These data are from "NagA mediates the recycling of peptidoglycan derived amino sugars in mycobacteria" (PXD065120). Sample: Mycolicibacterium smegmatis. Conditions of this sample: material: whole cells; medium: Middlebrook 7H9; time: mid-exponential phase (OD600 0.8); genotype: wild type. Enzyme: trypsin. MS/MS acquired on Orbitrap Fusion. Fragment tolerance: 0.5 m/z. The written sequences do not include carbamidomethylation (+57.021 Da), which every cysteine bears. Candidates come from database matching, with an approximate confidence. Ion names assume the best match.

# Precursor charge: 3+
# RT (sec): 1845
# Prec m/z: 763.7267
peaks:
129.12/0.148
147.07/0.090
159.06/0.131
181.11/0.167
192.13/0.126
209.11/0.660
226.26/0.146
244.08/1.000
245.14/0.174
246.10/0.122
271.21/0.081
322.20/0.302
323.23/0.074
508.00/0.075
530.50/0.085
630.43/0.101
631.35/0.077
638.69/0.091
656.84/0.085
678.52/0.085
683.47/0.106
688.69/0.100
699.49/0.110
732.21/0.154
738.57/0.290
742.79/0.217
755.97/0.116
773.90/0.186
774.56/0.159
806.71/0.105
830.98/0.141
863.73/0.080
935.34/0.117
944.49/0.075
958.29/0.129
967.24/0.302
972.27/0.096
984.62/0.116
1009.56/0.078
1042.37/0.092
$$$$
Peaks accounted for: 129.12 y1-H2O, 147.07 y1, 181.11 a2, 209.11 b2, 244.08 y2, 322.20 b3, 630.43 y6, 638.69 b12(2+), 656.84 y19(3+), 678.52 b6, 738.57 b14(2+), 773.90 b15(2+), 806.71 y16(2+), 967.24 b19(2+), 984.62 y19(2+)
Top candidate: AHIKEVAEHGGM[+15.9949]AQAISEGIPK
Probability: 99%
Modified residues: oxidation on M12
Calculated monoisotopic mass: 2288.1583 Da
Explained intensity: 57%
Cleavages seen: 10 of 21
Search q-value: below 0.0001
From protein: Probable methylmalonyl-CoA mutase large subunit (MSMEG_3159, A0QX36)
Residues: 439-460
Taxon: Mycolicibacterium smegmatis
Precursor neutral mass: 2288.158 Da
Order not shown by the fragments: A1-H2, K4-V6, A7-M12, A13-Q14, S17-G19